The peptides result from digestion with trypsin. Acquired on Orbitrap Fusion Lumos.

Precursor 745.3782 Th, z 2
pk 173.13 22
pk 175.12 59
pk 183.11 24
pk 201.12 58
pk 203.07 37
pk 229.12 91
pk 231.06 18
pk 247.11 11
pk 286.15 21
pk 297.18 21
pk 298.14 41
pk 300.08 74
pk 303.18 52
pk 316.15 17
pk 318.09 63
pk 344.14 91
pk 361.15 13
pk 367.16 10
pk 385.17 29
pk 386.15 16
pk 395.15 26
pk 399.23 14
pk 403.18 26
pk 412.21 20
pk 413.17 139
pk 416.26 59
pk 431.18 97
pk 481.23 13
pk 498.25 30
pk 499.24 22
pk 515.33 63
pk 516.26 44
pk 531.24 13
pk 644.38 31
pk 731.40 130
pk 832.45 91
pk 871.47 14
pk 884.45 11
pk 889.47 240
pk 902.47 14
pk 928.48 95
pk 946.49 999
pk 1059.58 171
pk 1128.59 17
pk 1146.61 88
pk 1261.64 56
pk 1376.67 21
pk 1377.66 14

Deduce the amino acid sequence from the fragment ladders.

Precursor at m/z 745.3782 and 2+, hence neutral mass 1488.742 Da.

The y series is read from the C-terminus and starts from water plus a proton (19.018):
y1 175.12: +156.10 = R
y2 303.18: +128.06 = Q
y3 416.26: +113.08 = L/I
y4 515.33: +99.07 = V
y5 644.38: +129.05 = E
y6 731.40: +87.02 = S
y7 832.45: +101.05 = T
y8 889.47: +57.02 = G
y9 946.49: +57.02 = G
y10 1059.58: +113.09 = L/I
y11 1146.61: +87.03 = S
y12 1261.64: +115.03 = D
y13 1376.67: +115.03 = D
Remainder from the last y ion to MH+: 113.08 = L/I

Beginning at a proton (1.007), read the b ions from the N-terminus:
b2 229.12: +228.11 = a gap, perhaps D + L/I, or E + V, or M + P
b3 344.14: +115.02 = D
b4 431.18: +87.04 = S

matched_peptide = LDDSLGGTSEVIQR; calculated_mass = 1488.742 Da. Caveat: nothing in these steps tells L from I.

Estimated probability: 99%
Matched peaks:
175.12  y1 +R
303.18  y2 +Q
416.26  y3 +I
515.33  y4 +V
644.38  y5 +E
731.40  y6 +S
832.45  y7 +T
889.47  y8 +G
946.49  y9 +G
1059.58  y10 +L
1146.61  y11 +S
1261.64  y12 +D
1376.67  y13 +D
229.12  b2 +LD
344.14  b3 +D
431.18  b4 +S
286.15  y2-NH3
399.23  y3-NH3
871.47  y8-H2O
928.48  y9-H2O
413.17  b4-H2O
201.12  a2
316.15  a3
403.18  a4
203.07  int DS
231.06  int DD
300.08  int DDS-H2O
318.09  int DDS